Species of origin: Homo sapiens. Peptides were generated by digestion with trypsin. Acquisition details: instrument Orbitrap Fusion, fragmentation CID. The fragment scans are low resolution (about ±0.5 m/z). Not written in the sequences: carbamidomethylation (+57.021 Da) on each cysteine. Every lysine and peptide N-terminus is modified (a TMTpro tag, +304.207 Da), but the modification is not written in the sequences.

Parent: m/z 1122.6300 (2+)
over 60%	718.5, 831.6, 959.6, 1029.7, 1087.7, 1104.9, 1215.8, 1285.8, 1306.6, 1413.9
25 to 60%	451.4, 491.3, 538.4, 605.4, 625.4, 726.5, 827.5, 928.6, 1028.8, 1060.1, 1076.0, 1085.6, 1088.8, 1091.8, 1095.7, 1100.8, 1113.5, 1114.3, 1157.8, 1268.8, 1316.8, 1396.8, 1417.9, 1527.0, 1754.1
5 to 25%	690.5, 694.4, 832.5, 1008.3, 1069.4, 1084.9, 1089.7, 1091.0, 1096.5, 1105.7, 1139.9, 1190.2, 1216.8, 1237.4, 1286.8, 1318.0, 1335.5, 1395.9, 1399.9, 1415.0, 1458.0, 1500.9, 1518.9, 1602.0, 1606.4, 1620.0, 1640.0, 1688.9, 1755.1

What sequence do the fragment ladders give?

Taking the precursor at m/z 1122.6300 with its charge of 2+, we get a neutral mass of 2243.245 Da.

The y ions, taken from the C-terminus, build up from water plus a proton (19.018):
y1 451.4: +432.4 = K(+304.21)
y2 538.4: +87.0 = S
y3 625.4: +87.0 = S
y4 726.5: +101.1 = T
y5 827.5: +101.0 = T
y6 928.6: +101.1 = T
y7 1029.7: +101.1 = T
y8 1157.8: +128.1 = Q
y9 1285.8: +128.0 = Q
y10 1413.9: +128.1 = Q
y11 1527.0: +113.1 = L/I
y12 1640.0: +113.0 = L/I
y13 1754.1: +114.1 = N
Last y -> MH+ (whole peptide): 490.2 = W with the terminal +304.21

b series | from N-terminus | start H+ (1.007):
b1 491.3: +490.3 = W with the terminal +304.21
b2 605.4: +114.1 = N
b3 718.5: +113.1 = L/I
b4 831.6: +113.1 = L/I
b5 959.6: +128.0 = Q
b6 1087.7: +128.1 = Q
b7 1215.8: +128.1 = Q
b8 1316.8: +101.0 = T
b9 1417.9: +101.1 = T
b10 1518.9: +101.0 = T
b11 1620.0: +101.1 = T
End of the b ladder to MH+ - H2O: 606.2 = a stretch that the mass alone does not identify

For the matched peptide, WNLLQQQTTTTSSK, the calculated mass is 2243.241 Da. The mass differences alone cannot distinguish L from I.

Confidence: almost certain
Labelled peaks: 831.6 (b4) | 959.6 (b5) | 1413.9 (y10) | 1285.8 (y9) | 1029.7 (y7) | 1215.8 (b7) | 1087.7 (b6) | 718.5 (b3) | 827.5 (y5) | 928.6 (y6) | 1157.8 (y8) | 1527.0 (y11) | 726.5 (y4) | 625.4 (y3) | 1754.1 (y13) | 1417.9 (b9) | 1088.8 (b6 13C) | 491.3 (b1) | 451.4 (y1) | 605.4 (b2) | 1113.5 (p-H2O^2) | 538.4 (y2) | 1316.8 (b8) | 1602.0 (b11-H2O) | 1399.9 (b9-H2O) | 1620.0 (b11) | 1640.0 (y12) | 1518.9 (b10) | 1216.8 (b7 13C) | 1755.1 (y13 13C) | 1500.9 (b10-H2O) | 1286.8 (y9 13C) | 832.5 (b4 13C) | 1415.0 (y10 13C) | 1395.9 (y10-H2O) | 1688.9 (b12-H2O) | 690.5 (a3)